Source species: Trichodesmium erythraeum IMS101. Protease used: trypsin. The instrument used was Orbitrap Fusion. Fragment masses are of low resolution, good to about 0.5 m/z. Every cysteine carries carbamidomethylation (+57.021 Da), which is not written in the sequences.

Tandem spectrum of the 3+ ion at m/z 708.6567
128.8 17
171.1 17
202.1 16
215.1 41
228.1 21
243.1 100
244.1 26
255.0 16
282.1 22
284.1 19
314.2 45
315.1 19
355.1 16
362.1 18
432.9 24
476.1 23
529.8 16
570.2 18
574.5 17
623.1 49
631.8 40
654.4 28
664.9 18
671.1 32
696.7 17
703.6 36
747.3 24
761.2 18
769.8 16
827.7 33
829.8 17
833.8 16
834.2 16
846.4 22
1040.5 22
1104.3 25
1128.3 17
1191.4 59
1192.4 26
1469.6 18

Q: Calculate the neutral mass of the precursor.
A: Evaluating 3 × (m/z − 1.00728) gives 2122.948 Da.

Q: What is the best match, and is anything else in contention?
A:
1) IEAVGVSNYSEEEM[+15.9949]SQAHK: firm, 99%

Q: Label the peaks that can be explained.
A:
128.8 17 none
171.1 17 none
202.1 16 none
215.1 41 a2
228.1 21 none
243.1 100 b2
244.1 26 none
255.0 16 none
282.1 22 none
284.1 19 y2
314.2 45 b3
315.1 19 none
355.1 16 y3
362.1 18 none
432.9 24 none
476.1 23 none
529.8 16 none
570.2 18 y5
574.5 17 none
623.1 49 none
631.8 40 none
654.4 28 none
664.9 18 none
671.1 32 y18^3+
696.7 17 none
703.6 36 none
747.3 24 none
761.2 18 none
769.8 16 none
827.7 33 y14^2+
829.8 17 none
833.8 16 none
834.2 16 none
846.4 22 y7
1040.5 22 none
1104.3 25 y9
1128.3 17 none
1191.4 59 y10
1192.4 26 y10 13C
1469.6 18 none

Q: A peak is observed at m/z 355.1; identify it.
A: mz=355.1; ion=y3; description=the last 3 residues (AHK), charge 1+

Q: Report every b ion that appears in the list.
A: b2 and b3.

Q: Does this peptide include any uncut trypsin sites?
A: Missed cleavages: none.